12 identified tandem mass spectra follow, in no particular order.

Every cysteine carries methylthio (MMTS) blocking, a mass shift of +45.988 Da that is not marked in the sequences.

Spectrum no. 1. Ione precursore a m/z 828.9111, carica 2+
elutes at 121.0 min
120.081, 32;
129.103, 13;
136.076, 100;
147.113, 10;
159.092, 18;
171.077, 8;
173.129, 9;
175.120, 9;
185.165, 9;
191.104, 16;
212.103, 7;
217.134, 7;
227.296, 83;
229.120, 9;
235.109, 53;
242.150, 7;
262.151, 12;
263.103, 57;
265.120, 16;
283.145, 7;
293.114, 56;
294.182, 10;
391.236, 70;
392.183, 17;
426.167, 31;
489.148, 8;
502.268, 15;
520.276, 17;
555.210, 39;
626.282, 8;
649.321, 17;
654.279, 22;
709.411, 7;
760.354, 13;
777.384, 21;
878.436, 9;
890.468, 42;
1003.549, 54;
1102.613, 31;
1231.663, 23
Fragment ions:
147.113,y1+
294.182,y2+
391.236,y3+
520.276,y4+
649.321,y5+
777.384,y6+
890.468,y7+
1003.549,y8+
1102.613,y9+
1231.663,y10+
263.103,b2+
426.167,b3+
555.210,b4+
654.279,b5+
129.103,y1-H2O+
502.268,y4-H2O+
760.354,y6-NH3+
235.109,a2+
626.282,a5+
229.120,internal-EV
242.150,internal-LQ
265.120,internal-YE-CO
293.114,internal-YE
392.183,internal-YEV
120.081,F immonium
136.076,Y immonium
Rank 1: DFYEVILQEEPFK (prob. 99%)
Formula: C79H113N15O24
Residues the ladder does not order: D1-F2

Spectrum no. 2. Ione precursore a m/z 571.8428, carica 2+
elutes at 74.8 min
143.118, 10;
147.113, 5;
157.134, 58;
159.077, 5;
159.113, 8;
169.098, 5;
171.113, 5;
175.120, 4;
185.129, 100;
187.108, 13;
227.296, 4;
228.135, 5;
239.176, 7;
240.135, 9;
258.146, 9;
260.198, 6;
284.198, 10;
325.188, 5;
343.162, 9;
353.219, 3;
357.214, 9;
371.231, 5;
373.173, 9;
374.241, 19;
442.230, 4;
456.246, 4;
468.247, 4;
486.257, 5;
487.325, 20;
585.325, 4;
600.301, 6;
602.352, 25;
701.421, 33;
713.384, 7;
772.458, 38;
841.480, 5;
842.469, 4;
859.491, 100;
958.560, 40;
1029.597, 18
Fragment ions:
147.113,y1+
260.198,y2+
374.241,y3+
487.325,y4+
602.352,y5+
701.421,y6+
772.458,y7+
859.491,y8+
958.560,y9+
1029.597,y10+
185.129,b2+
284.198,b3+
371.231,b4+
357.214,y3-NH3+
585.325,y5-NH3+
841.480,y8-H2O+
842.469,y8-NH3+
353.219,b4-H2O+
157.134,a2+
143.118,internal-AV-CO
159.077,internal-SA
159.113,internal-VS-CO
169.098,internal-VS-H2O
171.113,internal-AV
187.108,internal-VS
228.135,internal-LN
240.135,internal-AVS-H2O
258.146,internal-AVS
343.162,internal-DLN
373.173,internal-SAVD
442.230,internal-VDLN
456.246,internal-DLNL
Rank 1: LAVSAVDLNLK (prob. 99%)
Formula: C51H91N13O16
Residues the ladder does not order: none

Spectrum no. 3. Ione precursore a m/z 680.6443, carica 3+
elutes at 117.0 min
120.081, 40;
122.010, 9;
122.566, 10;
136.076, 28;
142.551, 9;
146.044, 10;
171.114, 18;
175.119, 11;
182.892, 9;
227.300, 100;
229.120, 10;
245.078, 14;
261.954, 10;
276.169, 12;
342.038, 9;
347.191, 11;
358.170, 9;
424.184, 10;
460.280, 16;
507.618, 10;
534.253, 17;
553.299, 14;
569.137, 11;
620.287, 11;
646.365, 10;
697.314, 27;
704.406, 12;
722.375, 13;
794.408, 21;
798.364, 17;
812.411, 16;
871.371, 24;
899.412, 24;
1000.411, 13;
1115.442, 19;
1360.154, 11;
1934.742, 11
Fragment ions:
347.191,y3+
460.280,y4+
722.375,y6+
871.371,y7+
1000.411,y8+
1115.442,y9+
553.299,b6+
812.411,b9+
794.408,b9-H2O+
171.114,a2+
120.081,F immonium
Rank 1: TPPSGIGTTLDECFDIAEK (prob. 90%)
Formula: C87H138N20O32S2
Residues the ladder does not order: T1-I6, G7-T9, F14-D15, A17-K19

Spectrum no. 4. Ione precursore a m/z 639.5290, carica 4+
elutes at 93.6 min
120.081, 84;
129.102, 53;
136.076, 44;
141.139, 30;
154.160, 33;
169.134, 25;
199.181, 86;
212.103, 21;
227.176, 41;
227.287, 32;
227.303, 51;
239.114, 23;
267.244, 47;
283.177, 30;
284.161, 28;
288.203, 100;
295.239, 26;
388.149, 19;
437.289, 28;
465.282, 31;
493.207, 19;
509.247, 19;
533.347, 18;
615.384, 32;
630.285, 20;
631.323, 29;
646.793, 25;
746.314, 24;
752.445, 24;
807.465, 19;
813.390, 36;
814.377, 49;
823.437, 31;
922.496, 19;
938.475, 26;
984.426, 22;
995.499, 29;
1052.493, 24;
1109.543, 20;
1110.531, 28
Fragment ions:
288.203,y2+
615.384,y5+
752.445,y6+
646.793,y10++
509.247,b4+
493.207,b8++
120.081,F immonium
Rank 1: KNEHMTEDMFCDEFHLVDLR (prob. 90%)
Formula: C108H163N29O35S4
Organism: Arabidopsis thaliana
Residues the ladder does not order: K1-H4, M5-D8, M9-F10, C11-F14, L16-D18, L19-R20

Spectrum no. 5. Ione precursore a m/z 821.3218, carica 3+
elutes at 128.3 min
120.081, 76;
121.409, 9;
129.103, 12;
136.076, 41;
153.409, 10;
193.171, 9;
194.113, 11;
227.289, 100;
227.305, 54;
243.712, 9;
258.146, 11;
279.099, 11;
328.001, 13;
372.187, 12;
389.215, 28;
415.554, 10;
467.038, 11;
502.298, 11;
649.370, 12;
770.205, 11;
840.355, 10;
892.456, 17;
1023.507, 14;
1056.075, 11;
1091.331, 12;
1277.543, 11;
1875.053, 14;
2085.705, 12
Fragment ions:
389.215,y3+
502.298,y4+
649.370,y5+
892.456,y7+
1023.507,y8+
1091.331,b9+
129.103,y1-H2O+
258.146,y2-NH3+
372.187,y3-NH3+
279.099,internal-YD
120.081,F immonium
136.076,Y immonium
Rank 1: QCEGSLCYDFSNMENFLNQK (prob. 90%)
Formula: C102H152N26O35S5
Residues the ladder does not order: Q1-D9, F10-N12, E14-N15, N18-K20

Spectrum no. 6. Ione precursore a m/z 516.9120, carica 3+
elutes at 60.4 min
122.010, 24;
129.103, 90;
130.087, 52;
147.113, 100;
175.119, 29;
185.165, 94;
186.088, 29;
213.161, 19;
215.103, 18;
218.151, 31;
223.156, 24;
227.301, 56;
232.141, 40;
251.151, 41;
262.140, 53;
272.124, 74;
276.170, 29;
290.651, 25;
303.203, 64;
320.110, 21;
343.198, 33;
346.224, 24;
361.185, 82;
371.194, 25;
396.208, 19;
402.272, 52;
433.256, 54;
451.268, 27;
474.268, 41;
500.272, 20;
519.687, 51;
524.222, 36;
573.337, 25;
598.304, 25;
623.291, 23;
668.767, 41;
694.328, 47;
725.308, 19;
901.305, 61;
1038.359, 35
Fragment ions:
147.113,y1+
262.140,y2+
524.222,y4+
623.291,y5+
694.328,y6+
251.151,b2+
451.268,b4+
598.304,b5+
129.103,y1-H2O+
130.087,y1-NH3+
346.224,b3-H2O+
433.256,b4-H2O+
290.651,b5-H2O++
223.156,a2+
320.110,internal-AVC
Rank 1: HLLSM[Oxidation]QEAVCIDK (prob. 99%)
Formula: C64H109N17O21S3
Residues the ladder does not order: H1-L2, L3-S4, Q6-E7, C10-I11

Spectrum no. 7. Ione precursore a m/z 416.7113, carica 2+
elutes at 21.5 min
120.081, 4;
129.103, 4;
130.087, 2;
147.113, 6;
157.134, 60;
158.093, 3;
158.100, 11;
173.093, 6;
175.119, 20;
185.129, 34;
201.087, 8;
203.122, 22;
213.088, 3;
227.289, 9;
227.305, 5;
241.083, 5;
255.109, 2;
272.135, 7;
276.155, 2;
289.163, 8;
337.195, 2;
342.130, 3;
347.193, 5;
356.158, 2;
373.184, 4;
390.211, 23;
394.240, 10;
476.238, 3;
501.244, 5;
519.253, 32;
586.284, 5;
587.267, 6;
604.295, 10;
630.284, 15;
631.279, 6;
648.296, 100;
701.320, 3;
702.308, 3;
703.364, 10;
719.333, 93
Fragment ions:
175.119,y1+
289.163,y2+
390.211,y3+
519.253,y4+
648.296,y5+
719.333,y6+
185.129,b2+
158.093,y1-NH3+
272.135,y2-NH3+
373.184,y3-NH3+
501.244,y4-H2O+
630.284,y5-H2O+
701.320,y6-H2O+
702.308,y6-NH3+
157.134,a2+
173.093,internal-AE-CO
201.087,internal-AE
Rank 1: LAEETNR (prob. 99%)
Formula: C33H57N11O14
Residues the ladder does not order: none

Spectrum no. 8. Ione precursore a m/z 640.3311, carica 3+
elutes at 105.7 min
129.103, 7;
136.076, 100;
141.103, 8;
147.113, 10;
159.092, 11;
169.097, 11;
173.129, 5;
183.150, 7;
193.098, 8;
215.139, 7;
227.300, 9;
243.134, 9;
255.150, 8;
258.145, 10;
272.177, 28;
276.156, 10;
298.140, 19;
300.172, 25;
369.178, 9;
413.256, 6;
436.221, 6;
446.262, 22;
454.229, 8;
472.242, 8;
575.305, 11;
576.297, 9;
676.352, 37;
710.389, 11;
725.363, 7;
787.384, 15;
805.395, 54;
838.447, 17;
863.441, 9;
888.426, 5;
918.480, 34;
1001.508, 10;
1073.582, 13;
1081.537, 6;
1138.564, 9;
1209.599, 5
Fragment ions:
147.113,y1+
276.156,y2+
446.262,y4+
575.305,y5+
676.352,y6+
805.395,y7+
918.480,y8+
1081.537,y9+
1138.564,y10+
1209.599,y11+
300.172,b2+
413.256,b3+
710.389,b6+
838.447,b8+
1001.508,b9+
129.103,y1-H2O+
258.145,y2-H2O+
787.384,y7-H2O+
272.177,a2+
141.103,internal-PA-CO
169.097,internal-PA
215.139,internal-LE-CO
243.134,internal-LE
298.140,internal-PAE
369.178,internal-PAEA
136.076,Y immonium
159.092,W immonium
Rank 1: WLLPAEAGYLETEGLEK (prob. 99%)
Formula: C89H135N19O28
Residues the ladder does not order: W1-L2, P4-E6, G14-L15

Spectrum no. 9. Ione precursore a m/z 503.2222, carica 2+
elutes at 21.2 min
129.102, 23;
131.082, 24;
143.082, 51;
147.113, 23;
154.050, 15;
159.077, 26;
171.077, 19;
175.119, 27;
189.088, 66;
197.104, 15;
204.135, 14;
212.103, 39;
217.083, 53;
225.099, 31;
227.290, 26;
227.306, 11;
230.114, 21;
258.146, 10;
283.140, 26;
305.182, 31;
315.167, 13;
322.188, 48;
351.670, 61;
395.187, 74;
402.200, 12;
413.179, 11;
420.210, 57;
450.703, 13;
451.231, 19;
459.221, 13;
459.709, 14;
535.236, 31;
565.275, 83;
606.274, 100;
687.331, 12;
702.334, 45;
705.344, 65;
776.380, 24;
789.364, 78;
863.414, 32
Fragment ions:
175.119,y1+
322.188,y2+
451.231,y3+
565.275,y4+
283.140,y4++
702.334,y5+
351.670,y5++
789.364,y6+
395.187,y6++
459.709,y7++
217.083,b2+
450.703,y7-H2O++
189.088,a2+
197.104,internal-SH-CO
225.099,internal-SH
Rank 1: SESHNEFR (prob. 99%)
Formula: C41H60N14O16
Residues the ladder does not order: none

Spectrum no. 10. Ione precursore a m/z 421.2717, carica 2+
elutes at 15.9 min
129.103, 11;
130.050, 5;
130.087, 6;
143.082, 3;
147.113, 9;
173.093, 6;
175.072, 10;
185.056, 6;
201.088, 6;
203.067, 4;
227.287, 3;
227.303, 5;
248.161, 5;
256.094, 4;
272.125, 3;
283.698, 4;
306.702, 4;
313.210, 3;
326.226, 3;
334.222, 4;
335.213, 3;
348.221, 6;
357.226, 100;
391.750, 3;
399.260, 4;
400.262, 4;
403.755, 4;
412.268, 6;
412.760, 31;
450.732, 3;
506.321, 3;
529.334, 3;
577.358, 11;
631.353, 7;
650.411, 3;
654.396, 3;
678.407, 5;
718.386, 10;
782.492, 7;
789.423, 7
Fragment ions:
147.113,y1+
248.161,y2+
529.334,y5+
313.210,b2+
348.221,b6++
129.103,y1-H2O+
130.087,y1-NH3+
506.321,b4-NH3+
577.358,b5-NH3+
678.407,b6-NH3+
412.268,precursor-H2O++
412.760,precursor-NH3++
Rank 1: RRPLATK (prob. 90%)
Formula: C36H68N14O9
Residues the ladder does not order: P3-A5

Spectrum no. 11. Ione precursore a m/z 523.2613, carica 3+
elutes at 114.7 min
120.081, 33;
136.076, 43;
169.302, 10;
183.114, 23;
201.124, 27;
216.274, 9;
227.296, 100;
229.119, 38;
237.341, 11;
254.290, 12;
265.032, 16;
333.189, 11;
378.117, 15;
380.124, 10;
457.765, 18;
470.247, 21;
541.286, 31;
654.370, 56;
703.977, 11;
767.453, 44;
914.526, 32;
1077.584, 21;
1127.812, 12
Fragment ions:
333.189,y3+
470.247,y4+
541.286,y5+
654.370,y6+
767.453,y7+
914.526,y8+
457.765,y8++
1077.584,y9+
229.119,b2+
378.117,b3+
201.124,a2+
265.032,internal-DC
120.081,F immonium
136.076,Y immonium
Rank 1: LDCLYFLLAHASR (prob. 99%)
Formula: C71H110N18O18S2
Residues the ladder does not order: L1-D2, A11-R13

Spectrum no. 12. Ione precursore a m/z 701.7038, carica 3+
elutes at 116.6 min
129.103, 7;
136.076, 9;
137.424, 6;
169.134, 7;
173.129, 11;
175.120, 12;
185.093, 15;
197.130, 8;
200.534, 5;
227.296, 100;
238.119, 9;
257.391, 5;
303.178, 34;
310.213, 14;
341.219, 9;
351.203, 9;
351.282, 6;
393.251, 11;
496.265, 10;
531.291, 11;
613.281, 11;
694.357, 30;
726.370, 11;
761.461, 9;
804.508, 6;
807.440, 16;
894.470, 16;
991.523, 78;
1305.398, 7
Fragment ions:
175.120,y1+
303.178,y2+
531.291,y4+
694.357,y5+
807.440,y6+
894.470,y7+
991.523,y8+
496.265,y8++
613.281,b6-H2O+
726.370,b7-H2O+
169.134,internal-PV-CO
185.093,internal-PS
197.130,internal-PV
310.213,internal-PVL
136.076,Y immonium
Rank 1: ACPVLTIGPTIPSIYLDQR (prob. 90%)
Formula: C94H155N23O27S2
Residues the ladder does not order: A1-I11, L16-D17

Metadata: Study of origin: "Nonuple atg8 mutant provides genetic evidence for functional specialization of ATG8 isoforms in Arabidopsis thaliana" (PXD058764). Species of origin: Arabidopsis thaliana. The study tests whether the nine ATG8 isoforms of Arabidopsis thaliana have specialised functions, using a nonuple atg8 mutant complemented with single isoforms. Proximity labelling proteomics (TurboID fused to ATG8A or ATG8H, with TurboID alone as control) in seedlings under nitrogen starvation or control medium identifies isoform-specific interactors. Conditions of this sample: strain: Col-0; material: seedlings, 7-day-old; extract: streptavidin pull-down of biotinylated proteins, on-bead trypsin digest. Protein cleavage by trypsin. These are HCD spectra acquired on Orbitrap Exploris 480.